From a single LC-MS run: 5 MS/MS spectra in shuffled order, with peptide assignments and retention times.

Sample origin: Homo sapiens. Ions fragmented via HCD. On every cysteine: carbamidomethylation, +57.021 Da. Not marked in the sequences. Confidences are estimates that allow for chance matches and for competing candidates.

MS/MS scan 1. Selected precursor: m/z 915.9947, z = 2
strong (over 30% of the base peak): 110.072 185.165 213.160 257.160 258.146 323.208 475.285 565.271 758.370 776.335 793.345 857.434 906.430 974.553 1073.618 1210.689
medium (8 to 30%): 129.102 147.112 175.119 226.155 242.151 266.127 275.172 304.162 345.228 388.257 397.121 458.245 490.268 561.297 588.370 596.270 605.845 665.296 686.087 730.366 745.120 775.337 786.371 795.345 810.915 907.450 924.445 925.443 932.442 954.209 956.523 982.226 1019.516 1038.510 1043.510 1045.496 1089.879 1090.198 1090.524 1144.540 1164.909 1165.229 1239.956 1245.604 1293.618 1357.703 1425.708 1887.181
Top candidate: VIMNYHVGETVLSLQK
Reliability: almost certain, 99%
Fragment assignments:
H immonium: 110.07
y(1)-H2O: 129.10
y(1): 147.11
a(2): 185.17
b(2): 213.16
int(LQ): 242.15
y(2)-H2O: 257.16
y(2)-NH3: 258.15
y(2): 275.17
y(3): 388.26
b(4): 458.25
y(4): 475.29
y(5): 588.37
y(11)^2+: 605.85
b(6): 758.37
b(7): 857.43
y(9)-H2O: 956.52
y(9): 974.55
b(9): 1043.51
y(10): 1073.62
b(10): 1144.54
y(11): 1210.69
b(13)-H2O: 1425.71
Eluted at 49.8 min

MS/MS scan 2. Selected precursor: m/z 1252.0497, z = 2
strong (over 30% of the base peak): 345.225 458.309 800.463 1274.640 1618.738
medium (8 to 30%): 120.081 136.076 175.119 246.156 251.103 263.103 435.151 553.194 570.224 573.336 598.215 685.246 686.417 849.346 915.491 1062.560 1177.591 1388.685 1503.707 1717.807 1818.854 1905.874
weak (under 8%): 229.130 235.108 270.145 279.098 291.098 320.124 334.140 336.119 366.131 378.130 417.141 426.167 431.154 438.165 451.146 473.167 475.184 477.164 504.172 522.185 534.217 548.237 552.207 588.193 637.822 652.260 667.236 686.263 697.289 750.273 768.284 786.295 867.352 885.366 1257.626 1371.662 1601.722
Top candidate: GDFDYSTVDDNPDFDNLDIVAR
Reliability: almost certain, 99%
Fragment assignments:
F immonium: 120.08
Y immonium: 136.08
y(1): 175.12
y(2)-NH3: 229.13
int(DF-CO): 235.11
y(2): 246.16
int(YS): 251.10
int(DF): 263.10
int(DY): 279.10
b(3): 320.12
y(3): 345.23
int(DYS): 366.13
int(DFD): 378.13
b(4)-H2O: 417.14
int(FDY): 426.17
b(4): 435.15
y(4): 458.31
int(PDFD): 475.18
a(5): 570.22
y(5): 573.34
b(5): 598.22
y(11)^2+: 637.82
b(6)-H2O: 667.24
b(6): 685.25
y(6): 686.42
b(7)-H2O: 768.28
b(7): 786.30
y(7): 800.46
b(8)-H2O: 867.35
b(8): 885.37
y(8): 915.49
y(9): 1062.56
y(10): 1177.59
y(11): 1274.64
y(12)-NH3: 1371.66
y(12): 1388.69
y(13): 1503.71
y(14)-NH3: 1601.72
y(14): 1618.74
y(15): 1717.81
y(16): 1818.85
y(17): 1905.87
Eluted at 53.2 min

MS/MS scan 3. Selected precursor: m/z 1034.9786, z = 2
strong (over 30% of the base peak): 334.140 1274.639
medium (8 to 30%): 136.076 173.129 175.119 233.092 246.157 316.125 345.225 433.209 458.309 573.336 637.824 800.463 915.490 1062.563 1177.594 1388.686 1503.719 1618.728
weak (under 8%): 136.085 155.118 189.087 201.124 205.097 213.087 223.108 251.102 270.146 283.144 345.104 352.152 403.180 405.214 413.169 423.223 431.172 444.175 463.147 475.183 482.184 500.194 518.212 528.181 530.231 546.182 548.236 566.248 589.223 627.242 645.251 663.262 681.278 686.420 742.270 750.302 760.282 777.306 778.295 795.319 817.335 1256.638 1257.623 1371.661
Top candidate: YSTVDDNPDFDNLDIVAR
Reliability: almost certain, 99%
Fragment assignments:
Y immonium: 136.08
int(TV-CO): 173.13
y(1): 175.12
int(ST): 189.09
int(TV): 201.12
int(PD): 213.09
a(2): 223.11
b(2)-H2O: 233.09
y(2): 246.16
b(2): 251.10
b(3)-H2O: 334.14
int(DDN): 345.10
y(3): 345.23
b(3): 352.15
int(STVD): 403.18
b(4)-H2O: 433.21
int(VDDN): 444.18
y(4): 458.31
int(PDFD): 475.18
b(5)-H2O: 548.24
b(5): 566.25
y(5): 573.34
int(PDFDN): 589.22
y(11)^2+: 637.82
b(6)-H2O: 663.26
b(6): 681.28
y(6): 686.42
b(7)-H2O: 777.31
b(7)-NH3: 778.30
b(7): 795.32
y(7): 800.46
y(8): 915.49
y(9): 1062.56
y(10): 1177.59
y(11)-H2O: 1256.64
y(11)-NH3: 1257.62
y(11): 1274.64
y(12)-NH3: 1371.66
y(12): 1388.69
y(13): 1503.72
y(14): 1618.73
Eluted at 49.5 min

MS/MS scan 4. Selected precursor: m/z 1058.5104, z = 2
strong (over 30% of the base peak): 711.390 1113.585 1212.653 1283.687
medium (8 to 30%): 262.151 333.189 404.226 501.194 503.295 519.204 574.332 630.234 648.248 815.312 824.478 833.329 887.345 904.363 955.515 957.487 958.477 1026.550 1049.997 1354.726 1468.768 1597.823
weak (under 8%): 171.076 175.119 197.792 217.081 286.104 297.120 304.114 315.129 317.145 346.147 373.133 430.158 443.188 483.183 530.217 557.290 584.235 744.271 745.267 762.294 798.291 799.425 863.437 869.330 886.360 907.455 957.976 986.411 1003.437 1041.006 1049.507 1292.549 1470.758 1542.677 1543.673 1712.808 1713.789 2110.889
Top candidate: SDTSGAENAAVSAMLHAVAASR
Reliability: almost certain, 99%
Fragment assignments:
y(1): 175.12
int(DT): 217.08
y(2): 262.15
b(3)-H2O: 286.10
int(AEN-H2O): 297.12
b(3): 304.11
int(AEN): 315.13
int(TSGA): 317.15
y(3): 333.19
b(4)-H2O: 373.13
y(4): 404.23
b(5)-H2O: 430.16
b(6)-H2O: 501.19
y(5): 503.30
b(6): 519.20
y(11)^2+: 557.29
y(6): 574.33
b(7)-H2O: 630.23
b(7): 648.25
y(7): 711.39
b(8)-H2O: 744.27
b(8)-NH3: 745.27
b(8): 762.29
b(9)-H2O: 815.31
y(8): 824.48
b(9): 833.33
y(18)^2+: 863.44
b(10)-H2O: 886.36
b(10)-NH3: 887.35
b(10): 904.36
y(9): 955.52
y(20)^2+: 957.49
b(11)-NH3: 986.41
b(11): 1003.44
y(10): 1026.55
prec-H2O^2+: 1049.51
prec-NH3^2+: 1050.00
y(11): 1113.59
y(12): 1212.65
y(13): 1283.69
b(14): 1292.55
y(14): 1354.73
y(15): 1468.77
b(16): 1542.68
b(16) 13C: 1543.67
y(16): 1597.82
b(18): 1712.81
Eluted at 55.6 min

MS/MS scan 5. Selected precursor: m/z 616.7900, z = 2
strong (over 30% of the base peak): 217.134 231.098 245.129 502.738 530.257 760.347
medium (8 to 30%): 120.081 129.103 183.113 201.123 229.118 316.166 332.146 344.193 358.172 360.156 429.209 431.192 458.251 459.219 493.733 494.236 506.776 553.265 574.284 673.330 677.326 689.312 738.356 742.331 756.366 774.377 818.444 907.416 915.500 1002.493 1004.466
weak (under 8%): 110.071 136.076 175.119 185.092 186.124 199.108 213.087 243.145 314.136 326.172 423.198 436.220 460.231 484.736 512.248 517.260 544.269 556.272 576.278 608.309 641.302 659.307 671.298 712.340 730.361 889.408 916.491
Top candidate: LDPFADGGKTPD
Reliability: highly likely, 90%
Fragment assignments:
F immonium: 120.08
int(GK): 186.12
int(TP): 199.11
a(2): 201.12
y(2)-H2O: 213.09
int(PF-CO): 217.13
b(2): 229.12
y(2): 231.10
int(GGK): 243.15
int(PF): 245.13
y(3)-H2O: 314.14
int(PFA): 316.17
b(3): 326.17
y(3): 332.15
int(GGKT): 344.19
int(DGGK): 358.17
int(DPF): 360.16
int(DPFA): 431.19
y(10)-H2O^2+: 493.73
y(10)^2+: 502.74
y(5): 517.26
b(5): 544.27
y(6)-H2O: 556.27
y(6): 574.28
b(6): 659.31
y(7)-H2O: 671.30
y(7): 689.31
y(8)-H2O: 742.33
y(8): 760.35
y(9)-H2O: 889.41
y(9): 907.42
b(10): 1002.49
y(10): 1004.47
Eluted at 39.0 min